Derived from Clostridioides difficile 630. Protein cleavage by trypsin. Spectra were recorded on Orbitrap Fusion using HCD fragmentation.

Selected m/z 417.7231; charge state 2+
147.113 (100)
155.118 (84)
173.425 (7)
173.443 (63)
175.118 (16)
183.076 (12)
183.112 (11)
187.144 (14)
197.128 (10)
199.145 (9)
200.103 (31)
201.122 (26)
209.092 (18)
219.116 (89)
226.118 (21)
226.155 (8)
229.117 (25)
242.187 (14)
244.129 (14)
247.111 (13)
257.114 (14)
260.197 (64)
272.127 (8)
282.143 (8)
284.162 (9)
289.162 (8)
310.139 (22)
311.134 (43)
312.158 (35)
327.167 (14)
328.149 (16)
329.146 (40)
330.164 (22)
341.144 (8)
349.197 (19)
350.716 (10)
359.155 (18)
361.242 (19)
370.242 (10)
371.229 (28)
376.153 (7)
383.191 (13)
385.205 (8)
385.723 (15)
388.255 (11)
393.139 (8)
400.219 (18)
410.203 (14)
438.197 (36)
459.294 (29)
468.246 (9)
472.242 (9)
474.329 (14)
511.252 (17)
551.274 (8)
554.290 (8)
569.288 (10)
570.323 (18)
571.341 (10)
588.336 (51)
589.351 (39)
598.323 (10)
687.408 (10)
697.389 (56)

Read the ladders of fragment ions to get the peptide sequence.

Neutral precursor mass: 833.432 Da, from m/z 417.7231 at charge 2+.

y series, C-terminal end first, starting from the mass of water plus a proton (19.018):
y1 147.113: +128.095 = K
y2 260.197: +113.084 = L/I
y3 388.255: +128.058 = Q
y4 459.294: +71.039 = A
y5 588.336: +129.042 = E
y6 687.408: +99.072 = V
The gap from the last y ion to the whole peptide (MH+) is 147.03, which corresponds to M(+15.99)

b ions in order from the N-terminus, measured from a proton (1.007):
b2 247.111: +246.104 = a mass that would fit M(+15.99) + V
b3 376.153: +129.042 = E

The matched sequence, M(+15.99)VEAQLK, has a theoretical mass of 833.432 Da. These steps cannot tell L from I.

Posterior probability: 0.99
Marked peaks:
| m/z | ion |
|---|---|
| 147.113 | y1 |
| 183.112 | b2-CH4SO |
| 219.116 | a2 |
| 242.187 | y2-H2O |
| 247.111 | b2 |
| 260.197 | y2 |
| 311.134 | int. EAQ-H2O |
| 312.158 | b3-CH4SO |
| 329.146 | int. EAQ |
| 370.242 | y3-H2O |
| 371.229 | y3-NH3 |
| 376.153 | b3 |
| 383.191 | b4-CH4SO |
| 385.723 | precursor-CH4SO^2+ |
| 388.255 | y3 |
| 459.294 | y4 |
| 511.252 | b5-CH4SO |
| 570.323 | y5-H2O |
| 588.336 | y5 |
| 687.408 | y6 |